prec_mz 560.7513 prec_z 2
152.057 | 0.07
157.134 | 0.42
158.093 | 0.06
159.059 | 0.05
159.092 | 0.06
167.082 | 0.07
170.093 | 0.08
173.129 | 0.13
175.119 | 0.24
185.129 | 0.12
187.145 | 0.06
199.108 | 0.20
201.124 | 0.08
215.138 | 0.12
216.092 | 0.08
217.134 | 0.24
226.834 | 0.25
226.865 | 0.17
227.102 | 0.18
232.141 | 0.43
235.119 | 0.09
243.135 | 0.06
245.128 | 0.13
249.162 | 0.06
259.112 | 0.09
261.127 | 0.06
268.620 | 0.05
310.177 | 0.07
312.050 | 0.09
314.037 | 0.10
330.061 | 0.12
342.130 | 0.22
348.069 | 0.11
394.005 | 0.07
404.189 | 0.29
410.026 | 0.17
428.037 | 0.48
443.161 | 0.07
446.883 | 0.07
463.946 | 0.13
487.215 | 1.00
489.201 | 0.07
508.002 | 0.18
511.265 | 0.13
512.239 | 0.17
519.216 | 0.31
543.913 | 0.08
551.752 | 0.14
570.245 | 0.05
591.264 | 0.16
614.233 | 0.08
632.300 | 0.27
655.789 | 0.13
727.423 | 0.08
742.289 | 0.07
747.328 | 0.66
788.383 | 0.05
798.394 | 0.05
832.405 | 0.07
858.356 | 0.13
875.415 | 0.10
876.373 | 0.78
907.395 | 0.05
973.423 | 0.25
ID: FPEDLDGDGR (confidence 99%)
Bonds covered: 8 of 9; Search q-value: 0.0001; Source protein: Trehalose-6-phosphate hydrolase (treC, P28904); Taxon: Escherichia coli; Order taken from the database: G7-D8
Annotation:
152.057 | 0.07 = unknown
157.134 | 0.42 = unknown
158.093 | 0.06 = y1-NH3
159.059 | 0.05 = unknown
159.092 | 0.06 = unknown
167.082 | 0.07 = unknown
170.093 | 0.08 = unknown
173.129 | 0.13 = unknown
175.119 | 0.24 = y1
185.129 | 0.12 = unknown
187.145 | 0.06 = unknown
199.108 | 0.20 = internal PE-CO
201.124 | 0.08 = unknown
215.138 | 0.12 = unknown
216.092 | 0.08 = unknown
217.134 | 0.24 = a2
226.834 | 0.25 = unknown
226.865 | 0.17 = unknown
227.102 | 0.18 = internal PE
232.141 | 0.43 = y2
235.119 | 0.09 = unknown
243.135 | 0.06 = unknown
245.128 | 0.13 = b2
249.162 | 0.06 = unknown
259.112 | 0.09 = unknown
261.127 | 0.06 = unknown
268.620 | 0.05 = unknown
310.177 | 0.07 = unknown
312.050 | 0.09 = unknown
314.037 | 0.10 = unknown
330.061 | 0.12 = unknown
342.130 | 0.22 = internal PED
348.069 | 0.11 = unknown
394.005 | 0.07 = unknown
404.189 | 0.29 = y4
410.026 | 0.17 = unknown
428.037 | 0.48 = unknown
443.161 | 0.07 = unknown
446.883 | 0.07 = unknown
463.946 | 0.13 = unknown
487.215 | 1.00 = y9 2+
489.201 | 0.07 = b4
508.002 | 0.18 = unknown
511.265 | 0.13 = unknown
512.239 | 0.17 = unknown
519.216 | 0.31 = y5
543.913 | 0.08 = unknown
551.752 | 0.14 = unknown
570.245 | 0.05 = internal PEDLD
591.264 | 0.16 = unknown
614.233 | 0.08 = unknown
632.300 | 0.27 = y6
655.789 | 0.13 = unknown
727.423 | 0.08 = unknown
742.289 | 0.07 = unknown
747.328 | 0.66 = y7
788.383 | 0.05 = unknown
798.394 | 0.05 = unknown
832.405 | 0.07 = unknown
858.356 | 0.13 = y8-H2O
875.415 | 0.10 = unknown
876.373 | 0.78 = y8
907.395 | 0.05 = unknown
973.423 | 0.25 = y9

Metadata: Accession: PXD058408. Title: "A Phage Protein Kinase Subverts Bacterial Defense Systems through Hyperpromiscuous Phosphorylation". In terms of species, the sample is from Escherichia coli. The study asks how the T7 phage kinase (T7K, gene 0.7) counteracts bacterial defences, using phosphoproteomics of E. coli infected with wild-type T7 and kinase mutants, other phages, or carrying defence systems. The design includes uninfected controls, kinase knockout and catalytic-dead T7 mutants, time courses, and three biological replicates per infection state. Sample conditions: material: cells. Protease used: trypsin. The fragmentation method was HCD.